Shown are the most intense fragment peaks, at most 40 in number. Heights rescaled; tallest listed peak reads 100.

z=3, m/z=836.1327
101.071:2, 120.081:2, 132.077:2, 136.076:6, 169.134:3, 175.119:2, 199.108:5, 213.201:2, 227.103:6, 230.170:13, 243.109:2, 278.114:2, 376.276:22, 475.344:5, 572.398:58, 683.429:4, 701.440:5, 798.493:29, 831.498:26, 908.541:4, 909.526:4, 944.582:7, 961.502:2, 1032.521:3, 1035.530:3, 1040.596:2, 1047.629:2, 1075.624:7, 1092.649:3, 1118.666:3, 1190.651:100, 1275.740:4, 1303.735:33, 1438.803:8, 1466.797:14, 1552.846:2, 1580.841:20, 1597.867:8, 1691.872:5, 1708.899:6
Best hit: (+229.16)-EK(+229.16)DIMDLYNQPEPVK(+229.16)
Estimated confidence: 0.99
Theoretical neutral mass: 2505.3757 Da
Precursor error: +0.2 ppm
Share of listed intensity explained: 93%
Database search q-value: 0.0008
From protein: Interleukin-36 alpha (IL36A, Q9UHA7)
Neutral mass: 2505.376 Da
Peak annotations: 376.28 y1, 475.34 y2, 572.40 y3, 701.44 y4, 798.49 y5, 1040.60 y7, 831.50 b3, 944.58 b4, 1075.62 b5, 1190.65 b6, 1303.74 b7, 1466.80 b8, 1580.84 b9, 1708.90 b10, 683.43 y4-18, 908.54 y6-18, 909.53 y6-17, 1691.87 b10-17, 1047.63 a5, 1275.74 a7, 1438.80 a8, 1552.85 a9, 199.11 int. PE-28, 227.10 int. PE, 243.11 int. NQ, 278.11 int. YN, 101.07 immonium Q, 136.08 immonium Y, 230.17 whole tag

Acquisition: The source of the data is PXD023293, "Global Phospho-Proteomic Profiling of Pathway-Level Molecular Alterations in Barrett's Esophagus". organism=Homo sapiens. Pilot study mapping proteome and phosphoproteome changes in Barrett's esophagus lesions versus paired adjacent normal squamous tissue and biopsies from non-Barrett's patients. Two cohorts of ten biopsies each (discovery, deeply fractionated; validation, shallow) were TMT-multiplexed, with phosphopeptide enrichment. Sample details: material: esophageal biopsy; multiplexed: Barrett's esophagus, paired adjacent normal and non-Barrett's control biopsies. The proteins were cleaved with trypsin. The instrument in this experiment was Q Exactive HF-X. Multiply charged fragments may be listed at their singly charged m/z, since the data were charge-deconvoluted.